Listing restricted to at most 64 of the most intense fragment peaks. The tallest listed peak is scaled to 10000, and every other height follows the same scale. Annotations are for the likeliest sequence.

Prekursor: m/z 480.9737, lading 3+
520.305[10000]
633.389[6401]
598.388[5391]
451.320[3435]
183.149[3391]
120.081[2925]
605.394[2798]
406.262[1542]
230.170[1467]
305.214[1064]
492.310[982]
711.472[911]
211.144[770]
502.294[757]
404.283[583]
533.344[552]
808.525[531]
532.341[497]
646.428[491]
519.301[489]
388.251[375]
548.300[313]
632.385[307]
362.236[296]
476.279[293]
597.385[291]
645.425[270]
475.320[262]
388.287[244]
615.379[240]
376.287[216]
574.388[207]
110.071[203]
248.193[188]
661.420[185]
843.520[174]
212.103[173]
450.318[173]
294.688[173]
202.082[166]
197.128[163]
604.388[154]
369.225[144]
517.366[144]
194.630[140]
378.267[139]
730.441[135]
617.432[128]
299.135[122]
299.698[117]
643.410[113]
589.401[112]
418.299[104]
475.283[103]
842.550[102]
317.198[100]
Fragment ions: {"451.320": "y1 +K[TMTpro]", "598.388": "y2 +F", "299.698": "y2^2", "711.472": "y3 +I", "808.525": "y4 +P", "406.262": "b1 +[TMTpro]-T", "520.305": "b2 +N", "633.389": "b3 +L", "730.441": "b4 +P", "843.520": "b5 +I", "502.294": "b2-18", "615.379": "b3-18", "378.267": "a1", "492.310": "a2", "605.394": "a3", "183.149": "int(LP-28)", "211.144": "int(LP)", "120.081": "immonium F", "305.214": "cleaved tag"}
Best hit: [TMTpro]-TNLPIFK[TMTpro] [99%]
PTMs: a TMTpro tag on the N-terminus and a TMTpro tag on K7
Error: -0.3 ppm
Intensity explained: 81%
Measured neutral mass: 1439.899 Da
Stretches of unproven order: none

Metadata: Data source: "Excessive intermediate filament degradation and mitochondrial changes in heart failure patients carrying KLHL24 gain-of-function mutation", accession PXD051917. Origin (species): Homo sapiens. enzyme=trypsin. Acquired on Orbitrap Exploris 480 with HCD.